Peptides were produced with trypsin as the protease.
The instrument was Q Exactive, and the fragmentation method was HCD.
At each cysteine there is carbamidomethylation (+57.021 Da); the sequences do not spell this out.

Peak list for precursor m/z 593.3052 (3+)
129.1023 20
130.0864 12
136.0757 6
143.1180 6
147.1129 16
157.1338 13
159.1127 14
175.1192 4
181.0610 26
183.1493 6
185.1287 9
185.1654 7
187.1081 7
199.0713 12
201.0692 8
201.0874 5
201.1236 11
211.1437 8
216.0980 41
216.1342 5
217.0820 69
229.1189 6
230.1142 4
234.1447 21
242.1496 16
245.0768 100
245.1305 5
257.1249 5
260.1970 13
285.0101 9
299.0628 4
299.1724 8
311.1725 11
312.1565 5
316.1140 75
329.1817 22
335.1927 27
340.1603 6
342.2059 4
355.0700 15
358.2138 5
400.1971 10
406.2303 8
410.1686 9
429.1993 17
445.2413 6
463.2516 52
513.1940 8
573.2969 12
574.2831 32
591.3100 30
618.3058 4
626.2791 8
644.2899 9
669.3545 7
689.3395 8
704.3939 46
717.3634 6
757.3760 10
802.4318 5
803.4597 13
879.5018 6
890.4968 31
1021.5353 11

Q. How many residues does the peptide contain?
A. Length: 17 residues.

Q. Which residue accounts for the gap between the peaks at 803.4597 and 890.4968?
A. A residue mass of 87.0320, that of serine (S), matches the observed gap of 87.0371.

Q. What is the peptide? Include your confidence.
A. N[Deamidated]EAISQLMSVIQGATSK 0.98

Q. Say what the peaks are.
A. 129.1023 [y1-H2O]; 130.0864 [y1-NH3]; 147.1129 [y1]; 157.1338 [int(AI-CO)]; 159.1127 [int(SV-CO)]; 185.1287 [int(AI)]; 187.1081 [int(SV)]; 201.0874 [int(EA)]; 201.1236 [int(IS)]; 216.0980 [int(SQ)]; 216.1342 [y2-H2O]; 217.0820 [a2]; 230.1142 [int(GAT)]; 234.1447 [y2]; 242.1496 [int(QL)]; 245.0768 [b2]; 245.1305 [int(LM)]; 257.1249 [int(QGA)]; 299.1724 [int(IQG)]; 311.1725 [int(ISQ-H2O)]; 316.1140 [b3]; 329.1817 [int(ISQ)]; 335.1927 [y3]; 406.2303 [y4]; 429.1993 [b4]; 445.2413 [y5-H2O]; 463.2516 [y5]; 573.2969 [y6-H2O]; 574.2831 [y6-NH3]; 591.3100 [y6]; 626.2791 [b6-H2O]; 644.2899 [b6]; 704.3939 [y7]; 757.3760 [b7]; 803.4597 [y8]; 890.4968 [y9]; 1021.5353 [y10]

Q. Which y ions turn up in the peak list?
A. y1, y2, y3, y4, y5, y6, y7, y8, y9 and y10.

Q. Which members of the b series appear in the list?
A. b2, b3, b4, b6 and b7.